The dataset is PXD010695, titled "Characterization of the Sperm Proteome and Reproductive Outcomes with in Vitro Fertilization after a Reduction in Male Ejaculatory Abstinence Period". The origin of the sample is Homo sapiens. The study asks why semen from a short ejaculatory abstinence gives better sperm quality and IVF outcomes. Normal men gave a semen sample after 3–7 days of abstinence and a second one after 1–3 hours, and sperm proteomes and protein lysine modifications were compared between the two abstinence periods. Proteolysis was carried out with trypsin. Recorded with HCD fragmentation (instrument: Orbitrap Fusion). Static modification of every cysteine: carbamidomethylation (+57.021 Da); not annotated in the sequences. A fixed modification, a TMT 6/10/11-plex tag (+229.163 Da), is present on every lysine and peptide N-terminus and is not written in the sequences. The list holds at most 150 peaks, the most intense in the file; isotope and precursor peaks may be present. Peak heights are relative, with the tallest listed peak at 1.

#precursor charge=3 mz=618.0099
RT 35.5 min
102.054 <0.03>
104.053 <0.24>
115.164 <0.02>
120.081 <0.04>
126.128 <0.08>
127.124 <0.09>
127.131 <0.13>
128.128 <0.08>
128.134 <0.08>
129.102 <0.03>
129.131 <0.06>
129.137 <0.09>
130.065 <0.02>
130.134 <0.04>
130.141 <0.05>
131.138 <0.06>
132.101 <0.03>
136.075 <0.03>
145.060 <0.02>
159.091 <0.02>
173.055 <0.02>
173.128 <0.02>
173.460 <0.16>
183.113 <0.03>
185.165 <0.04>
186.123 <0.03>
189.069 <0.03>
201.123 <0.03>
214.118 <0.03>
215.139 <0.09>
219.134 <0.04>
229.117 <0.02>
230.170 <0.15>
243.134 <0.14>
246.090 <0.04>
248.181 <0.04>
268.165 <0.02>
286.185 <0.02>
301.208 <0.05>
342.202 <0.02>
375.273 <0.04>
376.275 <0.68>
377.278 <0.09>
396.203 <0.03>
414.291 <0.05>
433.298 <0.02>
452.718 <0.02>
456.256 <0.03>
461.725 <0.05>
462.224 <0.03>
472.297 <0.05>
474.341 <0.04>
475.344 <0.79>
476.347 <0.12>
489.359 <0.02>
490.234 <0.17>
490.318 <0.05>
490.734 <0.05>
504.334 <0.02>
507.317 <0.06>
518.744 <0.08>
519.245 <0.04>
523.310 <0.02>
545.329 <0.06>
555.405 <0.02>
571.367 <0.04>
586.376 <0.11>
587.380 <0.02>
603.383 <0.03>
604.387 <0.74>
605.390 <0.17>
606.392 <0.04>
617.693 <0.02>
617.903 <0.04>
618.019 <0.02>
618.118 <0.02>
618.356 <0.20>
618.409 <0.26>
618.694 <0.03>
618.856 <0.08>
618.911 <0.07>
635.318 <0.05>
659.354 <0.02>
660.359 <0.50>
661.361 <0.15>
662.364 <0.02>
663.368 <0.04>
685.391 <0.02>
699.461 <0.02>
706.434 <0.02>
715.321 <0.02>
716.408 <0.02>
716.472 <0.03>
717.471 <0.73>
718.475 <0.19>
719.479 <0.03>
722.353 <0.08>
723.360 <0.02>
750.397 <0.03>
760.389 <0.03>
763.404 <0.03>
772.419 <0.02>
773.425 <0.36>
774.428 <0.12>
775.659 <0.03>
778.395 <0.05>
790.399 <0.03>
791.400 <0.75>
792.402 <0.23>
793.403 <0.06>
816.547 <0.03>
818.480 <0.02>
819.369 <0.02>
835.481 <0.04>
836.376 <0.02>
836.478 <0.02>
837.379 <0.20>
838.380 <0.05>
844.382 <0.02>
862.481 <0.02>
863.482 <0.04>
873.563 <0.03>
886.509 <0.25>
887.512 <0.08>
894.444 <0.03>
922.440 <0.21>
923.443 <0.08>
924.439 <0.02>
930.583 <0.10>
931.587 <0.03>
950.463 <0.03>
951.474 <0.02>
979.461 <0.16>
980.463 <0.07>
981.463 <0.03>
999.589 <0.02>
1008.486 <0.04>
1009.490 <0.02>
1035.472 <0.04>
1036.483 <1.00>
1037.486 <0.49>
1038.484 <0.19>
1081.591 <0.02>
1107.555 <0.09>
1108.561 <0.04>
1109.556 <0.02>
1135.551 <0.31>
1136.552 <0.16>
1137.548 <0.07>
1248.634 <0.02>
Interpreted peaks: 376.275 is y1, 475.344 is y2, 604.387 is y3, 717.471 is y4, 816.547 is y5, 873.563 is y6, 930.583 is y7, 301.208 is b1, 414.291 is b2, 545.329 is b3, 660.359 is b4, 791.400 is b5, 922.440 is b6, 979.461 is b7, 1036.483 is b8, 1135.551 is b9, 1248.634 is b10, 586.376 is y3-18, 699.461 is y4-18, 763.404 is a5, 894.444 is a6, 1008.486 is a8, 1107.555 is a9, 189.069 is internal MG, 201.123 is internal EV-28, 214.118 is internal GGV, 215.139 is internal LE-28, 229.117 is internal EV, 243.134 is internal LE, 246.090 is internal MGG, 342.202 is internal VLE, 102.054 is Imm-E, 104.053 is Imm-M, 230.170 is whole tag, 126.128 is tag reporter, 127.124 is tag reporter, 127.131 is tag reporter, 128.128 is tag reporter, 128.134 is tag reporter, 129.131 is tag reporter, 129.137 is tag reporter, 130.134 is tag reporter, 130.141 is tag reporter, 131.138 is tag reporter, 377.278 is y1+i, 476.347 is y2+i, 587.380 is y3-18+i, 605.390 is y3+i, 606.392 is y3+2i, 661.361 is b4+i, 662.364 is b4+2i, 718.475 is y4+i, 719.479 is y4+2i, 792.402 is b5+i, 793.403 is b5+2i, 923.443 is b6+i, 924.439 is b6+2i, 931.587 is y7+i, 980.463 is b7+i, 981.463 is b7+2i, 1009.490 is a8+i, 1037.486 is b8+i, 1038.484 is b8+2i, 1108.561 is a9+i, 1109.556 is a9+2i, 1136.552 is b9+i, 1137.548 is b9+2i
Leading candidate: ALMDMMGGVLEVK 0.99
Mods: only the fixed ones | Mass error: +0.3 ppm | Matched intensity: 72% | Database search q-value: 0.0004 | Protein: Cilia- and flagella-associated protein 43 (CFAP43, Q8NDM7) | Order taken from the database: none